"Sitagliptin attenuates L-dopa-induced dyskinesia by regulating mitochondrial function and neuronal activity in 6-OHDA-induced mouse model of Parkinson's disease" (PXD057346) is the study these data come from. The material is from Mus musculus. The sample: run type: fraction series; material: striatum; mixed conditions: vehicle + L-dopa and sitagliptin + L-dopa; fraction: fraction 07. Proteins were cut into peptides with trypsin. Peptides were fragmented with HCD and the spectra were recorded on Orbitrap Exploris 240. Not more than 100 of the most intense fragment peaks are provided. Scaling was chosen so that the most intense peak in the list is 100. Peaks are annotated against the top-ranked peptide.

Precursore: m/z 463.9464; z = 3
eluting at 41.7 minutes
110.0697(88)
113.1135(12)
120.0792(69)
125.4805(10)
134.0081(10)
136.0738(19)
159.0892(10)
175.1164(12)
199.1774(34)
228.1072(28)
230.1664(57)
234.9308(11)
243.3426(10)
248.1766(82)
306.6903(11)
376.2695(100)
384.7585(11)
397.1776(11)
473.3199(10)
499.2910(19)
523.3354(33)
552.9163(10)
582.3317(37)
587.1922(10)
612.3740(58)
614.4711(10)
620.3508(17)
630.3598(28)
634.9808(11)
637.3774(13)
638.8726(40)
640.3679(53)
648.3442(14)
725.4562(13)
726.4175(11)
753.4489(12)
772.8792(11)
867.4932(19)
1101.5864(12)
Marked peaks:
376.27 y1 +K[TMT6plex]
523.34 y2 +F
637.38 y3 +N
582.33 y8(2+)
638.87 y9(2+) +L
640.37 b6
753.45 b7 +I
867.49 b8 +N
620.35 y3-NH3
630.36 y9-NH3(2+)
199.18 a2
612.37 a6
725.46 a7
120.08 imm(F)
230.17 whole tag
Candidate sequences:
* ILARGEINFK[TMT6plex] - 0.99
Mods: a TMT 6/10/11-plex tag on K10
Formula: C61[13C]4H109N16[15N]O16
Precursor error: -12.1 ppm
Explained intensity: 57%
Cleavages seen: 6 of 9
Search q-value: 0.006
Protein: Neural cell adhesion molecule 1 (Ncam1, P13595)
Precursor neutral mass: 1388.817 Da
Order not shown by the fragments: A3-E6